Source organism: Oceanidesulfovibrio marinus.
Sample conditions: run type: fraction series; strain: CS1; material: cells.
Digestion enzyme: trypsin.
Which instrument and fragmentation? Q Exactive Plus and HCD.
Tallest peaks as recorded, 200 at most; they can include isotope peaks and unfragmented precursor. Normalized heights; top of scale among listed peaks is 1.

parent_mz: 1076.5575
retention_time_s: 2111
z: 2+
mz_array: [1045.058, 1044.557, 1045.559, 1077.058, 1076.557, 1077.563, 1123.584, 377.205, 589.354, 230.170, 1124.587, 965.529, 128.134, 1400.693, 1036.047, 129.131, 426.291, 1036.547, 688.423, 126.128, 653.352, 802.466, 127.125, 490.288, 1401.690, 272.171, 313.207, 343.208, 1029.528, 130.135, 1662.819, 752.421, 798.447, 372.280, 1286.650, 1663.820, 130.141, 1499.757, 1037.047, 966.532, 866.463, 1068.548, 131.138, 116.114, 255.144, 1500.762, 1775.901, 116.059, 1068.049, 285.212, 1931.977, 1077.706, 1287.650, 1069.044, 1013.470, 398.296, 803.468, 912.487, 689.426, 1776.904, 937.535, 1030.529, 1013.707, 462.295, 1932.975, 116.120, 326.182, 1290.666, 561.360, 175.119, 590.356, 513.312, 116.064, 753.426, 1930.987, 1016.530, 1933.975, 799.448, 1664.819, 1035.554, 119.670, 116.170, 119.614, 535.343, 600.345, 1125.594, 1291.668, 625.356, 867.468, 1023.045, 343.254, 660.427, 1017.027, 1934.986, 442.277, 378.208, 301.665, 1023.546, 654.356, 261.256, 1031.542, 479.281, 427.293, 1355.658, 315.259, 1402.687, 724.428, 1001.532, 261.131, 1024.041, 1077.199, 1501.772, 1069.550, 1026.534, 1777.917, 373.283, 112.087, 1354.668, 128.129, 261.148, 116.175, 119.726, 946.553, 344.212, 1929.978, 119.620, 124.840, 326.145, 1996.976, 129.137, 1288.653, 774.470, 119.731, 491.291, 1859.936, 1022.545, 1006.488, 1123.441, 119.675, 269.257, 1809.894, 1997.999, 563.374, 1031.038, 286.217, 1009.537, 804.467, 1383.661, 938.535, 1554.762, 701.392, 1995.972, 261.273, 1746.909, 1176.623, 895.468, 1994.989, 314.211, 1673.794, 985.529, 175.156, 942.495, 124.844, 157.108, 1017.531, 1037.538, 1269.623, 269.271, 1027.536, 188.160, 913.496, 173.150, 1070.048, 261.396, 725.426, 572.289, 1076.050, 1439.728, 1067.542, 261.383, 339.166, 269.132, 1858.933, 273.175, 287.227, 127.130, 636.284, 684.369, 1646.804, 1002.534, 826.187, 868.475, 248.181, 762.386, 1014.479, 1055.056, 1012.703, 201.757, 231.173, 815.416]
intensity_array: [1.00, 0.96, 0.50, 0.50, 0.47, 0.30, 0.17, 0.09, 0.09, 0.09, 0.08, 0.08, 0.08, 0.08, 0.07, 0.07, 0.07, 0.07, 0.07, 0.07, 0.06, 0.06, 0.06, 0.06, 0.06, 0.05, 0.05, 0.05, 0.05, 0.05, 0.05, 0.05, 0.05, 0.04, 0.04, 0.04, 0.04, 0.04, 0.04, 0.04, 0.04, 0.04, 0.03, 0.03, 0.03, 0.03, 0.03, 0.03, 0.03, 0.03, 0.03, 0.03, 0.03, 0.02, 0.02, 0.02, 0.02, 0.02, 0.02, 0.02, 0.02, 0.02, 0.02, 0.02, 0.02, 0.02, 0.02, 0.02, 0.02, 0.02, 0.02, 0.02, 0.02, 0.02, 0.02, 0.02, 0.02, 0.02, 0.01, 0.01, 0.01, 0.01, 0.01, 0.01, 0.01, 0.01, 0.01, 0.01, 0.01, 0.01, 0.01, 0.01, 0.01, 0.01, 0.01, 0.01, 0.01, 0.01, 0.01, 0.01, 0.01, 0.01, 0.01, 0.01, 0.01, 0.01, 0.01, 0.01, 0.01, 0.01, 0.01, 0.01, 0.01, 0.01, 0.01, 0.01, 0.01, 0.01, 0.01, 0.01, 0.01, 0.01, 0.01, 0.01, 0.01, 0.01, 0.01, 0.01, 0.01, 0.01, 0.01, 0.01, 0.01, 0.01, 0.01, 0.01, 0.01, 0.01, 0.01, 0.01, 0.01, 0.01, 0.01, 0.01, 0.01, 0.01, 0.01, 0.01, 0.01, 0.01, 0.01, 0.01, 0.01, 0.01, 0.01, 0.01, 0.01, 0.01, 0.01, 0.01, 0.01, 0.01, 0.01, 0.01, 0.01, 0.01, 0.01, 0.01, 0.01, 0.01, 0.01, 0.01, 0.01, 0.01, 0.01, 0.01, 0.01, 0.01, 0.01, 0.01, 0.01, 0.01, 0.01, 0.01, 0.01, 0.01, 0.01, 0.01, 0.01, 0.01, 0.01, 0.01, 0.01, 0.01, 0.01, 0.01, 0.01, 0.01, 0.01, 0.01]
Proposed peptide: (+229.16)-M(+15.99)IYVNYPNNPTSAVAPR
Confidence in the match: 99%
Calculated monoisotopic mass: 2151.0986 Da
Explained intensity: 85%
Bonds covered: 16 of 16
Protein: Aminotransferase (DQK91_06245, A0A6P1ZI72)
Location: 172-188
Organism: Oceanidesulfovibrio marinus
Neutral mass: 2151.100 Da
Order not shown by the fragments: none
Assignments: 112.087: Imm-R-NH3 | 126.128: reporter | 127.125: reporter | 127.130: reporter | 128.129: reporter | 128.134: reporter | 129.131: reporter | 129.137: reporter | 130.135: reporter | 130.141: reporter | 131.138: reporter | 157.108: y1-H2O | 175.119: y1 | 230.170: cleaved tag | 231.173: cleaved tag isotope | 255.144: y2-NH3 | 272.171: y2 | 273.175: y2 isotope | 326.145: PNN internal | 326.182: y3-NH3 | 343.208: y3 | 344.212: y3 isotope | 377.205: b1 | 378.208: b1 isotope | 426.291: b2-CH4SO | 427.293: b2-CH4SO isotope | 442.277: y4 | 462.295: a2 | 490.288: b2 | 491.291: b2 isotope | 513.312: y5 | 589.354: b3-CH4SO | 590.356: b3-CH4SO isotope | 600.345: y6 | 625.356: a3 | 653.352: b3 | 654.356: b3 isotope | 684.369: y7-NH3 | 688.423: b4-CH4SO | 689.426: b4-CH4SO isotope | 701.392: y7 | 724.428: a4 | 725.426: a4 isotope | 752.421: b4 | 753.426: b4 isotope | 798.447: y8 | 799.448: y8 isotope | 802.466: b5-CH4SO | 803.468: b5-CH4SO isotope | 804.467: b5-CH4SO 2nd isotope | 866.463: b5 | 867.468: b5 isotope | 868.475: b5 2nd isotope | 895.468: y9-NH3 | 912.487: y9 | 913.496: y9 isotope | 965.529: b6-CH4SO | 966.532: b6-CH4SO isotope | 1001.532: a6 | 1002.534: a6 isotope | 1026.534: y10 | 1027.536: y10 isotope | 1029.528: b6 | 1030.529: b6 isotope | 1044.557: parent-CH4SO^2 | 1045.058: parent-CH4SO^2 isotope | 1045.559: parent-CH4SO^2 2nd isotope | 1067.542: parent-H2O^2 | 1068.049: parent-NH3^2 | 1068.548: parent-NH3^2 isotope | 1069.044: parent-NH3^2 2nd isotope | 1069.550: parent-NH3^2 3rd isotope | 1076.557: parent^2 | 1077.058: parent^2 isotope | 1077.563: parent^2 2nd isotope | 1123.584: y11 | 1124.587: y11 isotope | 1125.594: y11 2nd isotope | 1176.623: b8-CH4SO | 1269.623: y12-NH3 | 1286.650: y12 | 1287.650: y12 isotope | 1288.653: y12 2nd isotope | 1290.666: b9-CH4SO | 1291.668: b9-CH4SO isotope | 1354.668: b9 | 1383.661: y13-NH3 | 1400.693: y13 | 1401.690: y13 isotope | 1402.687: y13 2nd isotope | 1499.757: y14 | 1500.762: y14 isotope | 1501.772: y14 2nd isotope | 1662.819: y15 | 1663.820: y15 isotope | 1664.819: y15 2nd isotope | 1775.901: y16 | 1776.904: y16 isotope | 1777.917: y16 2nd isotope | 1809.894: b14